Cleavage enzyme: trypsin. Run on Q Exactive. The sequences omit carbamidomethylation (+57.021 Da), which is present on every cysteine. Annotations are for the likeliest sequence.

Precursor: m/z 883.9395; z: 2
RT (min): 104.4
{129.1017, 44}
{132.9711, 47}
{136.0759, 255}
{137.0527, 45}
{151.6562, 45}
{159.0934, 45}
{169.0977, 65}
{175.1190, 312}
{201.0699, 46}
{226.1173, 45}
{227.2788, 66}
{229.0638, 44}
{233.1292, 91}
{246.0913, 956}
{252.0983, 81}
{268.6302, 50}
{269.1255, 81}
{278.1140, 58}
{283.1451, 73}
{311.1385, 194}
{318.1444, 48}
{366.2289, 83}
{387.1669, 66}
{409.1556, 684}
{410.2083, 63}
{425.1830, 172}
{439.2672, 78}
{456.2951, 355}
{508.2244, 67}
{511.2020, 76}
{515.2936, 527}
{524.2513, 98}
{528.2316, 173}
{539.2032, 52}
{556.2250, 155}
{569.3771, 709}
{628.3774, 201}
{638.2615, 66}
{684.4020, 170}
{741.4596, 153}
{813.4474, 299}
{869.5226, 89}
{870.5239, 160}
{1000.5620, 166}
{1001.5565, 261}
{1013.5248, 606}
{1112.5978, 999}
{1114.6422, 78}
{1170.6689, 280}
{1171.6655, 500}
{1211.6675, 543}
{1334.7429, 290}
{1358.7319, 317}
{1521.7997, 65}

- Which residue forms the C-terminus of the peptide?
  Arginine, written R.

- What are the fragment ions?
  * 136.0759 = imm Y
* 169.0977 = internal PA
* 175.1190 = y1+
* 229.0638 = b2-NH3+
* 246.0913 = b2+
* 278.1140 = internal NY
* 283.1451 = internal YF-CO
* 311.1385 = internal YF
* 409.1556 = b3+
* 410.2083 = internal YFV
* 425.1830 = internal NYF
* 439.2672 = y4-NH3+
* 456.2951 = y4+
* 524.2513 = internal NYFV
* 528.2316 = a4+
* 539.2032 = b4-NH3+
* 556.2250 = b4+
* 569.3771 = y5+
* 638.2615 = b5-NH3+
* 684.4020 = y6+
* 813.4474 = y7+
* 1013.5248 = y9+
* 1112.5978 = y10+
* 1211.6675 = y11+
* 1358.7319 = y12+
* 1521.7997 = y13+

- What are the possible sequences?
  MNYFVVEAEDLPAIR
Estimated confidence: near certain, 99%
Likely interfering peptide: NGPYYGLMQILPATAR (2+), giving b3+ 269.1255, y5+ 515.2936, y6+ 628.3774, y7+ 741.4596, y8+ 869.5226, y9+ 1000.5620, y11+ 1170.6689